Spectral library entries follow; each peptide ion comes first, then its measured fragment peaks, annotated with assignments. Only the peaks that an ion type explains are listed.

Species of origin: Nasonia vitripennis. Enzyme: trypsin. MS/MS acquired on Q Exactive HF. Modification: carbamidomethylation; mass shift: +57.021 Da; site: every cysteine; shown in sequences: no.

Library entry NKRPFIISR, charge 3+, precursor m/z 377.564
84.081	53	immonium K-NH3
86.097	100	immonium L/I
87.055	16	a1
120.081	35	immonium F
158.092	6	y1-NH3
175.119	42	y1
226.118	5	b2-NH3
245.124	4	y2-NH3
262.150	32	y2
366.723	5	y6++
371.887	10	parent-NH3+++
375.235	58	y3
444.772	15	y7++
488.318	16	y4
508.822	37	y8++
732.438	12	y6
Chance of being right: 99%